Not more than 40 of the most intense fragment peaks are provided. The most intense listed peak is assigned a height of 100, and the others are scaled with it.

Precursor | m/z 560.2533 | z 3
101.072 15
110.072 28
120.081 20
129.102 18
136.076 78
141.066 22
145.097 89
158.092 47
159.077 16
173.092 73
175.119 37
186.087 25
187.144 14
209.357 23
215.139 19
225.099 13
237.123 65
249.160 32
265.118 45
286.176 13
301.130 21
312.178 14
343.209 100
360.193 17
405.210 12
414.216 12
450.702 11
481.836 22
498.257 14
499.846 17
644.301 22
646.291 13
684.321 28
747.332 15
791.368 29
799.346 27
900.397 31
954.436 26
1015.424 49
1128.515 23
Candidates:
1. NADSLSHYFGEDPAR - 0.90
Modified residues: none
Formula: C72H103N21O26
Calculated monoisotopic mass: 1677.7383 Da
Error: -0.1 ppm
Cleavages seen: 6 of 14
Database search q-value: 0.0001
Neutral mass: 1677.738 Da
Peaks accounted for: 343.209 = y(3), 136.076 = immonium Y, 158.092 = a(2), 175.119 = y(1), 791.368 = y(7), 110.072 = immonium H, 954.436 = y(8), 186.087 = b(2), 644.301 = y(6), 120.081 = immonium F, 747.332 = y(13)^2+

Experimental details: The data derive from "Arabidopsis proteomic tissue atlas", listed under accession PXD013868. Sample organism: Arabidopsis thaliana. Sample details: strain: Columbia-0; genotype: wild type. The peptides come from proteins digested with trypsin. Fragmentation was carried out by HCD, with Q Exactive HF as the instrument.